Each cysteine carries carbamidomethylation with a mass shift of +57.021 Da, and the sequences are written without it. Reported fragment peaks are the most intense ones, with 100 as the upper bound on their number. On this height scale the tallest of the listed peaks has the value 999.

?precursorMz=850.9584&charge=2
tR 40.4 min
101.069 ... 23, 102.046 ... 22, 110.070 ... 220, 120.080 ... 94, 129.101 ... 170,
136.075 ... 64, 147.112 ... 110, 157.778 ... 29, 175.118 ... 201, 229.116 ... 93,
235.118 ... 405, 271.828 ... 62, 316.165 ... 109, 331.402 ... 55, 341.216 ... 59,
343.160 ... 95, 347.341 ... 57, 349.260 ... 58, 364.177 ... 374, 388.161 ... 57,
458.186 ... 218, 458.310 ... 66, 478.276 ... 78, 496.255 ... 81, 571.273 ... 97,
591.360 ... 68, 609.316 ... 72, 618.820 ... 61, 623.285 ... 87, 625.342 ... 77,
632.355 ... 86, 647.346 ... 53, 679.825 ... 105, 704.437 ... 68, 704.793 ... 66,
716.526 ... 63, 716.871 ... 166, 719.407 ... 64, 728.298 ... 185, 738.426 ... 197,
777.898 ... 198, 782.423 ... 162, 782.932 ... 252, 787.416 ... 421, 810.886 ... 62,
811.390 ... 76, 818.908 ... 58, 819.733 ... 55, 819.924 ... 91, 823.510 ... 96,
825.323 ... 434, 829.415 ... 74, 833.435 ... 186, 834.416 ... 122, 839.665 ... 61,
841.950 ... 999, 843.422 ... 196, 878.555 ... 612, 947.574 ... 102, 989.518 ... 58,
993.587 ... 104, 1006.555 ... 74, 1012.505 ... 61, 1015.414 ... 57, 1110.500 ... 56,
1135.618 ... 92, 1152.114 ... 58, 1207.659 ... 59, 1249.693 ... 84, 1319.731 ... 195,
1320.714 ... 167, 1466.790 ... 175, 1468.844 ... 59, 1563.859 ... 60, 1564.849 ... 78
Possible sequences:
1. HPFAIENIIAREYK, strong
Mods: none
Elemental formula: C79H121N21O21
Mass error: -1.4 ppm
Intensity explained: 39%
Residues whose order the peaks leave open: A4-I5, N7-Y13
Identified fragments:
841.950  p-18^2+
235.118  b2
364.177  b3-18
782.932  y13^2+ iso1
110.070  imm(H)
777.898  b13^2+
1319.731  y11
1466.790  y12
129.101  y1-18
782.423  y13^2+
147.112  y1
316.165  PFA internal
120.080  imm(F)
1135.618  y9
1006.555  y8
136.075  imm(Y)
1563.859  y13
341.216  NII internal
989.518  y8-17

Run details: Sample conditions: run type: standard. Fragmented by HCD. These are synthetic peptides, not a digest.